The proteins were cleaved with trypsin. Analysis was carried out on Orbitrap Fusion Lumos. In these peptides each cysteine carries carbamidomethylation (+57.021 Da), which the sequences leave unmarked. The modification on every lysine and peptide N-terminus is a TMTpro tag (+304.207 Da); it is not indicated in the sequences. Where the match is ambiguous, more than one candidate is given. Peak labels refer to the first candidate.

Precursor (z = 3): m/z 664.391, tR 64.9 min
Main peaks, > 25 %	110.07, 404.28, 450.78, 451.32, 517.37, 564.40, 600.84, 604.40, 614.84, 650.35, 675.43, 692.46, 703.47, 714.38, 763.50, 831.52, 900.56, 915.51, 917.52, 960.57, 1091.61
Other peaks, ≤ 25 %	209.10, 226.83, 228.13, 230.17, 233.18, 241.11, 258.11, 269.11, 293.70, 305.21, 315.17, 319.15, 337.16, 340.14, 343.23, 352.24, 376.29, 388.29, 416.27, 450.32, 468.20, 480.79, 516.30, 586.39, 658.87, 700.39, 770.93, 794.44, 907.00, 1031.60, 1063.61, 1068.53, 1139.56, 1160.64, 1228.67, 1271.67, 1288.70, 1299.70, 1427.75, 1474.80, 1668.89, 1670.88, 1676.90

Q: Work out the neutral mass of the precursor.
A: With 1.00728 as the proton mass, (m/z − 1.00728) × 3 = 1990.151 Da.

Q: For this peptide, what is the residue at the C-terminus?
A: K, that is, lysine.

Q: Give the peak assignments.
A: 451.32 y(1) | 564.40 y(2) | 692.46 y(3) | 763.50 y(4) | 900.56 y(5) | 450.78 y(5)^2 | 1031.60 y(6) | 516.30 y(6)^2 | 1160.64 y(7) | 1288.70 y(8) | 1474.80 y(10) | 794.44 y(11)^2 | 404.28 b(1) | 517.37 b(2) | 604.40 b(3) | 703.47 b(4) | 831.52 b(5) | 960.57 b(6) | 1091.61 b(7) | 1228.67 b(8) | 614.84 b(8)^2 | 1299.70 b(9) | 650.35 b(9)^2 | 1427.75 b(10) | 714.38 b(10)^2 | 770.93 b(11)^2 | 675.43 y(3)-NH3 | 1271.67 y(8)-NH3 | 586.39 b(3)-H2O | 376.29 a(1) | 1063.61 a(7) | 209.10 int HA | 228.13 int VQ | 241.11 int MH-CO | 258.11 int QE | 269.11 int MH | 315.17 int SVQ | 337.16 int HAQ | 340.14 int MHA | 468.20 int MHAQ | 110.07 imm H | 305.21 intact tag

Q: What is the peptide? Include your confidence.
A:
1. VISVQEMHAQIK, probability 99%

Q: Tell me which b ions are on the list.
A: b1, b2, b3, b4, b5, b6, b7, b8, b9, b10 and b11.

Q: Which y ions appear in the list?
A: y1, y2, y3, y4, y5, y6, y7, y8, y10 and y11.